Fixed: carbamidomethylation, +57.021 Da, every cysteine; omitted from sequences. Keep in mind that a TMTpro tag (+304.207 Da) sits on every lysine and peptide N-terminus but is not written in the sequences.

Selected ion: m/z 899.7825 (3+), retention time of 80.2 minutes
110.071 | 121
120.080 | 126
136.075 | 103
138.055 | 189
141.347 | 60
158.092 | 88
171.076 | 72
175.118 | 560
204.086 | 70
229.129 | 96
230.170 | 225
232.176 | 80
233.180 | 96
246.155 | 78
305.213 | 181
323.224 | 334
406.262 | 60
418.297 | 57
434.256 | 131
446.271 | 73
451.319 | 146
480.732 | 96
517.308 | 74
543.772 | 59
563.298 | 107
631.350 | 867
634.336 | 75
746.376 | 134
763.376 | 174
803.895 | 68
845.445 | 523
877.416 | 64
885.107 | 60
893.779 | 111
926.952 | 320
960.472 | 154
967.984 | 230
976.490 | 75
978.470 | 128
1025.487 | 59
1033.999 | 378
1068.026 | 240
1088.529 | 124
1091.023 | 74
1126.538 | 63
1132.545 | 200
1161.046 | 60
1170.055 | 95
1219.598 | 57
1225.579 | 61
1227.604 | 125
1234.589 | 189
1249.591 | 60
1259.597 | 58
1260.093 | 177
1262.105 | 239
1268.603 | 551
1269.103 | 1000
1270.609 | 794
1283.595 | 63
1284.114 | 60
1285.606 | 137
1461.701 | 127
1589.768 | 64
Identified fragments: 175.12 -> y1 +R, 246.16 -> y2 +A, 446.27 -> y4 +SL, 517.31 -> y5 +A, 631.35 -> y6 +N, 746.38 -> y7 +D, 845.45 -> y8 +V, 960.47 -> y9 +D, 1088.53 -> y10 +Q, 803.90 -> y14++, 967.98 -> y17++ +NTL, 1068.03 -> y19++ +AE, 1132.55 -> y20++ +E, 434.26 -> b1 +E, 563.30 -> b2 +E, 634.34 -> b3 +A, 763.38 -> b4 +E, 877.42 -> b5 +N, 978.47 -> b6 +T, 1219.60 -> b8 +LQ, 926.95 -> b13++, 976.49 -> b14++ +V, 1034.00 -> b15++ +D, 1091.02 -> b16++ +N, 1126.54 -> b17++ +A, 1170.06 -> b18++ +S, 1262.11 -> b20++ +LA, 158.09 -> y1-NH3, 229.13 -> y2-NH3, 1227.60 -> y11-NH3, 1461.70 -> y13-NH3, 1589.77 -> y14-NH3, 1025.49 -> b15-NH3++, 1161.05 -> b18-H2O++, 406.26 -> a1, 893.78 -> precursor-H2O+++, 120.08 -> imm. F, 305.21 -> tag ion
Leading candidate: EEAENTLQSFRQDVDNASLAR (0.99)
Modifications: only the fixed ones
Elemental formula: C106[13C]7H182N32[15N]2O42
Monoisotopic mass: 2696.3326 Da
Precursor mass error: -2.6 ppm
Share of listed intensity explained: 57%
Bond coverage: 18 of 20
Observed mass: 2696.326 Da

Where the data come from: The sample under study is from Homo sapiens. Protein digestion was performed with trypsin. Acquisition: HCD on Orbitrap Exploris 480.